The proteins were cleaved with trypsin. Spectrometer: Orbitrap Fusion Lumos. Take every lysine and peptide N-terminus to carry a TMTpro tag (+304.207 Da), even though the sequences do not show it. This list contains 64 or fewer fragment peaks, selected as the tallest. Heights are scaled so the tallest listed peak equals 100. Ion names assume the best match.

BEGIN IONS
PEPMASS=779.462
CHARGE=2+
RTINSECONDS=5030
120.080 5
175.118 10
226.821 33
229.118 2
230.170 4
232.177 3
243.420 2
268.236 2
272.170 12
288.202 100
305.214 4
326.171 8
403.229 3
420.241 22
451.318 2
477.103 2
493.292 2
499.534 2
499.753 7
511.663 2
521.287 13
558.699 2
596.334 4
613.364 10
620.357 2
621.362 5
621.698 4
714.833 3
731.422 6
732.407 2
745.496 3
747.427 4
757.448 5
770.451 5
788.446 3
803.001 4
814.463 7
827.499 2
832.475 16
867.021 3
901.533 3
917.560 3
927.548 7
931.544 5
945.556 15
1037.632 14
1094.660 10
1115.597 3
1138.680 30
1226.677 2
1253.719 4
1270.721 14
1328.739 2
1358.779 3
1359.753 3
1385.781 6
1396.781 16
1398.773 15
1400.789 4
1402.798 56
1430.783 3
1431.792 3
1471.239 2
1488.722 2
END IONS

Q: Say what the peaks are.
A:
y1: 175.118
LD internal: 229.118
y2: 288.202
cleaved tag: 305.214
PLD internal: 326.171
y3: 403.229
b1: 420.241
a2: 493.292
b2: 521.287
y5-NH3: 596.334
y5: 613.364
b4: 731.422
parent-H2O^2+: 770.451
b5-H2O: 814.463
y7: 827.499
b5: 832.475
a6: 917.560
b6-H2O: 927.548
b6: 945.556
y9: 1037.632
y10: 1138.680
b9: 1270.721

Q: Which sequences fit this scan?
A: DTPLTLPLDIR (prob. 99%)

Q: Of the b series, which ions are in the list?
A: b1, b2, b4, b5, b6 and b9.

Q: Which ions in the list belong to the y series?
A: y1, y2, y3, y5, y7, y9 and y10.

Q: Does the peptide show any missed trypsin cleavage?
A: Zero missed sites.